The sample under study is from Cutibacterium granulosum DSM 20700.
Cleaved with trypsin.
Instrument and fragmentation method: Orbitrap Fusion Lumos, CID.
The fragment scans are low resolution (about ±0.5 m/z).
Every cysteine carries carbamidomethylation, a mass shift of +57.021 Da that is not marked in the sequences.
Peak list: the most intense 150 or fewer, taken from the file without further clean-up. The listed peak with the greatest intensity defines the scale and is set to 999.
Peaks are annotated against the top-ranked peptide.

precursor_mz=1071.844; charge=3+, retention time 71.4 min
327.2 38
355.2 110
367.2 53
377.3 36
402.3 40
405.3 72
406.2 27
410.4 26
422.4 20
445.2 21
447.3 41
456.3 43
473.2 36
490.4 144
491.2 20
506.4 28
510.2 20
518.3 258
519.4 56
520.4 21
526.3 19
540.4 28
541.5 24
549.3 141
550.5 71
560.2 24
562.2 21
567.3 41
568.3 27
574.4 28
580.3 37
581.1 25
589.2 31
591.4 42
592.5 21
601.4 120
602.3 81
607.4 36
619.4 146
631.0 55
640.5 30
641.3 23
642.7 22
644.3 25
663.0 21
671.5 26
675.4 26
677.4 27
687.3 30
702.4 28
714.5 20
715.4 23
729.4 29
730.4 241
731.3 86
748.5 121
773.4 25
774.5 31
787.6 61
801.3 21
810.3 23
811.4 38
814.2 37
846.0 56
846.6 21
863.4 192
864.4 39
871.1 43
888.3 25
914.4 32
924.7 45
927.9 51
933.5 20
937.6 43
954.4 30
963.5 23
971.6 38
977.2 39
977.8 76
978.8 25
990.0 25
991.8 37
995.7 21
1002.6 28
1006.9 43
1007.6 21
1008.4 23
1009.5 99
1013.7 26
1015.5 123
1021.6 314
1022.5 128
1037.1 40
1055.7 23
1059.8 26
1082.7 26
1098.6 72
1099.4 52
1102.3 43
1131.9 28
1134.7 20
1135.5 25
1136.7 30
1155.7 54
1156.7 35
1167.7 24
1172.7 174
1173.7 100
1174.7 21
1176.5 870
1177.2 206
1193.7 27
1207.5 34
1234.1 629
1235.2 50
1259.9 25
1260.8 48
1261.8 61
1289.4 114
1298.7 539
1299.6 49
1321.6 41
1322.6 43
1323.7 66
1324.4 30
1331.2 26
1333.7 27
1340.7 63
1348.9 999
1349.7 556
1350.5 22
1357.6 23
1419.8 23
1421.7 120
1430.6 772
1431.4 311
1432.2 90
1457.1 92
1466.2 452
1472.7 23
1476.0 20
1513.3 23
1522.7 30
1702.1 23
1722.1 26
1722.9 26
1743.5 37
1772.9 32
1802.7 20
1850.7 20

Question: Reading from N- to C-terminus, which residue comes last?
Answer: That is lysine (K).

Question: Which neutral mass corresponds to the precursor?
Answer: Take the m/z, subtract 1.00728, multiply what remains by 3, and you get 3212.510 Da.

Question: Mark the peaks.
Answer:
  377.3 y3 +ETK
  549.3 y5 +AT
  811.4 y7 +FD
  1098.6 y10 +SSI
  1322.6 y12 +SH
  1021.6 y19²⁺
  1176.5 y22²⁺ +PIV
  1348.9 y25²⁺ +TED
  1430.6 y26²⁺ +Y
  1015.5 y28³⁺ +LA
  355.2 b4
  518.3 b5 +Y
  619.4 b6 +T
  748.5 b7 +E
  863.4 b8 +D
  1172.7 b11 +PIV
  601.4 b6-H2O
  730.4 b7-H2O
  490.4 a5
  1009.5 y28-H2O³⁺ or y28-NH3³⁺
  1289.4 y24-H2O²⁺ or y24-NH3²⁺
  1457.1 y27-NH3²⁺ or y27-H2O²⁺
  519.4 b5 isotope
  731.3 b7-H2O isotope
  864.4 b8 isotope
  1099.4 y10 isotope
  1173.7 b11 isotope

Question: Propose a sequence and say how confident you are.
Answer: GILAYTEDPIVSTDIMGDSHSSIFDATETK (almost certain, 99%)

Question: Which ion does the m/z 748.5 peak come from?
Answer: The signal at m/z 748.5 corresponds to b7, namely the first 7 residues (GILAYTE), charge 1+.

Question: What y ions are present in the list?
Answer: y3, y5, y7, y10, y12, y19, y22, y25, y26 and y28.

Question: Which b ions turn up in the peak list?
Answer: b4, b5, b6, b7, b8 and b11.